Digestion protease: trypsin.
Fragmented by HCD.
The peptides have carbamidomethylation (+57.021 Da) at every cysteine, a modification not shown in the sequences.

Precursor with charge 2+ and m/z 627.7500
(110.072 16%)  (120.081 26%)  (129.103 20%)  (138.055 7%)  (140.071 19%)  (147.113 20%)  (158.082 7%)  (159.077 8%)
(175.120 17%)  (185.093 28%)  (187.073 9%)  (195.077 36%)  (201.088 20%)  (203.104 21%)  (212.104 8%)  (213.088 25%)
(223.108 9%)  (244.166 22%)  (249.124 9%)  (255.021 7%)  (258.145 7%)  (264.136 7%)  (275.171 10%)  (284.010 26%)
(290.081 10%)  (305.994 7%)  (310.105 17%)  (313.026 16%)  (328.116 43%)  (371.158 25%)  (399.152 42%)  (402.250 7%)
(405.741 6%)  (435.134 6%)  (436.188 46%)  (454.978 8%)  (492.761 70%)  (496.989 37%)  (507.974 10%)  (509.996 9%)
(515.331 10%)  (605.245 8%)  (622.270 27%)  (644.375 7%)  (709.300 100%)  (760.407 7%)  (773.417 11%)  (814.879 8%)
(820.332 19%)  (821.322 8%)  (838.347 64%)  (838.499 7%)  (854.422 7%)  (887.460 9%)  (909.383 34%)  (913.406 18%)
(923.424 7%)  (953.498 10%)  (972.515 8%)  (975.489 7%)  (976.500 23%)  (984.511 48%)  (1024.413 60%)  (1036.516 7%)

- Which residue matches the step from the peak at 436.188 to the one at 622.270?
  Gap 186.082: tryptophan (W), residue mass 186.079.

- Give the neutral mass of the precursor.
  The expression (m/z − 1.00728) × 2 evaluates to 1253.485 Da.

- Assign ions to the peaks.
  147.11 -> y1 | 436.19 -> y3 | 622.27 -> y4 | 709.30 -> y5 | 838.35 -> y6 | 909.38 -> y7 | 1024.41 -> y8 | 129.10 -> y1-H2O | 258.15 -> y2-H2O | 605.25 -> y4-NH3 | 820.33 -> y6-H2O | 821.32 -> y6-NH3 | 213.09 -> b2-H2O | 328.12 -> b3-H2O | 399.15 -> b4-H2O | 203.10 -> a2 | 159.08 -> internal DA-CO | 187.07 -> internal DA | 201.09 -> internal AE | 290.08 -> internal CQ[Deamidated]

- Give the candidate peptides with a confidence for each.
  ETDAESWCQ[Deamidated]K
Confidence: probable, 90%